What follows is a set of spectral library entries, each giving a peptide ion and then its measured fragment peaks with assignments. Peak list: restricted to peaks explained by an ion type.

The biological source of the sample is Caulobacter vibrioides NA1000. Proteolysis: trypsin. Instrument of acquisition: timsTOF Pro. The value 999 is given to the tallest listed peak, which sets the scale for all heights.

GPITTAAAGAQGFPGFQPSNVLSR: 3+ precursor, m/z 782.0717
369.2085 42 b4
386.7180 48 y7^2+
430.2069 183 int QGFP
441.7500 31 y8-H2O^2+
450.7435 92 y8^2+
452.2455 54 b5-H2O
470.2554 85 b5
541.2904 60 b6
592.8052 85 y11-NH3^2+
612.3312 65 b7
675.3749 31 y6
683.3696 59 b8
694.3540 30 y13-H2O^2+
740.3971 44 b9
772.4267 443 y7
811.4266 41 b10
900.4968 85 y8
902.4651 105 y18^2+
996.5224 33 b12
1125.5728 59 b13-H2O
1143.5803 106 b13
1201.6255 999 y11
Certainty: 99%

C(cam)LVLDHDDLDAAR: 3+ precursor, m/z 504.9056
246.1275 359 a2
355.1748 104 b3-H2O
456.7061 455 y8^2+
475.7001 98 b8-H2O^2+
499.2380 149 precursor-NH3^3+
545.3015 306 y5
561.7566 133 y10-H2O^2+
601.3040 84 b5
620.2974 838 y11^2+
625.2748 116 b11-H2O^2+
676.8413 481 y12^2+
775.3625 332 y7
912.4275 455 y8
1027.4446 265 y9
1140.5231 644 y10
1352.6761 999 y12
Certainty: 99%